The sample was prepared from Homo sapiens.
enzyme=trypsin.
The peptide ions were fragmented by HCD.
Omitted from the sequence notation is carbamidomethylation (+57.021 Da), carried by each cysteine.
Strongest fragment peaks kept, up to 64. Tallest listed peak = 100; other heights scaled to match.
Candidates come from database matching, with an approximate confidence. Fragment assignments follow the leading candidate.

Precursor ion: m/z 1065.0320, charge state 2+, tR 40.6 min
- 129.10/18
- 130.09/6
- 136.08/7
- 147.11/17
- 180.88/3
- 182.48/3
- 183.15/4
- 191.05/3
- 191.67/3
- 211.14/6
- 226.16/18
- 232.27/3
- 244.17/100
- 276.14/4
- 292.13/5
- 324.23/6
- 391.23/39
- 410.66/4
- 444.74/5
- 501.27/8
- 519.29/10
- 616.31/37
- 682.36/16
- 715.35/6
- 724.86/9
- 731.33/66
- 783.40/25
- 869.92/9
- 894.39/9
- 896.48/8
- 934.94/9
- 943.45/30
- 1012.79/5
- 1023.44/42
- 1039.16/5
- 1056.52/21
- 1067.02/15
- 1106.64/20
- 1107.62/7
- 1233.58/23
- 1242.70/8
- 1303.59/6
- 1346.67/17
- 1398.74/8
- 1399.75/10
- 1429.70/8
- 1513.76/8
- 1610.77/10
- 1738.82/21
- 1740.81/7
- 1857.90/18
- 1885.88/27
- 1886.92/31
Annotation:
y(1): 147.11
y(2): 244.17
y(3): 391.23
y(4): 519.29
y(5): 682.36
y(6): 783.40
y(7): 896.48
y(9): 1106.64
y(11): 1398.74
y(12): 1513.76
b(4): 501.27
b(5): 616.31
b(6): 731.33
b(7): 894.39
b(8): 1023.44
b(10): 1233.58
b(11): 1346.67
b(13): 1610.77
b(14): 1738.82
b(14) 2+: 869.92
b(15): 1885.88
b(15) 2+: 943.45
y(1)-H2O: 129.10
y(1)-NH3: 130.09
y(2)-H2O: 226.16
y(14)-NH3: 1740.81
b(12)-H2O: 1429.70
b(12)-H2O 2+: 715.35
b(15)-NH3 2+: 934.94
a(15): 1857.90
parent-NH3 2+: 1056.52
PI-CO internal: 183.15
PI internal: 211.14
QF internal: 276.14
YQ internal: 292.13
PII internal: 324.23
imm. Y: 136.08
y(11) iso1: 1399.75
Putative peptide: KRSEDDYEPIITYQFPK
Confidence: secure
Molecular formula: C97H145N23O31
Share of listed intensity explained: 86%
From protein: DENN domain-containing protein 2D (DENND2D, Q9H6A0)
Position in protein: 65-81
Organism: Homo sapiens
Precursor neutral mass: 2128.049 Da